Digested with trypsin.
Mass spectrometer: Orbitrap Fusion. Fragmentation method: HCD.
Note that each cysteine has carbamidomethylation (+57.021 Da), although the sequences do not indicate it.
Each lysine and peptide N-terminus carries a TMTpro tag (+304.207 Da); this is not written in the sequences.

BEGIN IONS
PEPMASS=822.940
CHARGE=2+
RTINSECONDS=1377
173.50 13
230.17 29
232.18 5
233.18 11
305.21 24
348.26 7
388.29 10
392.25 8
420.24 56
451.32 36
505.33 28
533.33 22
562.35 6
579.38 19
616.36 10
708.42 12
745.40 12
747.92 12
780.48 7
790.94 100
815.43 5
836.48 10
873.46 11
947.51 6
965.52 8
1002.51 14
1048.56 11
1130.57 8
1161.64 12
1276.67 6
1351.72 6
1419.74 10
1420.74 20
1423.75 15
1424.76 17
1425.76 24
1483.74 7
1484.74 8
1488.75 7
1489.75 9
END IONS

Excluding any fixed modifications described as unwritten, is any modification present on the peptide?
Yes, the following: oxidation on M3.

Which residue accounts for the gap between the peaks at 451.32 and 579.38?
Gap of 128.06 observed, consistent with residue mass 128.06 for glutamine (Q).

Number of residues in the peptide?
8 residues in total.

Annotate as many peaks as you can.
451.32 -> y1, 579.38 -> y2, 708.42 -> y3, 836.48 -> y4, 965.52 -> y5, 420.24 -> b1, 533.33 -> b2, 562.35 -> y2-NH3, 947.51 -> y5-H2O, 1048.56 -> y6-CH4SO, 1161.64 -> y7-CH4SO, 616.36 -> b3-CH4SO, 745.40 -> b4-CH4SO, 873.46 -> b5-CH4SO, 1002.51 -> b6-CH4SO, 1130.57 -> b7-CH4SO, 392.25 -> a1, 505.33 -> a2, 790.94 -> p-CH4SO(2+), 305.21 -> cleaved tag

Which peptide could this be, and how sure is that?
#1 DIM(+15.99)EQEQK	99%

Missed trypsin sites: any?
None.